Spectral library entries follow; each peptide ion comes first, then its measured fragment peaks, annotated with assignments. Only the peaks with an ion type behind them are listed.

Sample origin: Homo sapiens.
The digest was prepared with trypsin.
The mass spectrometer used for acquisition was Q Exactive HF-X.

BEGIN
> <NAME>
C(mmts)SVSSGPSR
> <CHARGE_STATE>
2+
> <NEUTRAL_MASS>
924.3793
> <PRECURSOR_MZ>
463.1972
112.09 0.04 (imm(R-NH3))
122.01 0.15 (a1)
127.09 0.02 (internal GP-CO)
155.08 0.07 (internal GP)
158.09 0.08 (y1-NH3)
159.11 0.19 (internal SV-CO)
169.10 0.03 (internal SV-H2O)
175.12 0.22 (y1)
185.09 0.04 (internal PS)
187.11 0.09 (internal SV)
209.04 0.30 (a2)
219.02 0.08 (b2-H2O)
224.10 0.02 (internal SGP-H2O)
237.04 0.23 (b2)
242.11 0.03 (internal SGP)
245.12 0.03 (y2-NH3)
318.09 0.08 (b3-H2O)
342.18 0.15 (y3-NH3)
359.20 0.11 (y3)
399.20 0.13 (y4-NH3)
416.23 0.26 (y4)
485.24 0.02 (y5-H2O)
486.23 0.04 (y5-NH3)
503.26 0.40 (y5)
572.28 0.08 (y6-H2O)
590.29 1.00 (y6)
671.34 0.03 (y7-H2O)
689.36 0.24 (y7)
758.38 0.03 (y8-H2O)
776.39 0.07 (y8)
END
Certainty: high

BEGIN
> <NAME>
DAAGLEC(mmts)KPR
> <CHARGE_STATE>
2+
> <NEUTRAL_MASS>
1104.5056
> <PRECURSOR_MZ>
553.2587
159.08 0.67 (a2)
175.12 0.26 (y1)
187.07 1.00 (b2)
258.11 0.24 (b3)
272.17 0.22 (y2)
424.71 0.25 (y7(2+))
549.27 0.45 (y4)
678.31 0.49 (y5)
848.41 0.82 (y7)
919.45 0.35 (y8)
END
Certainty: high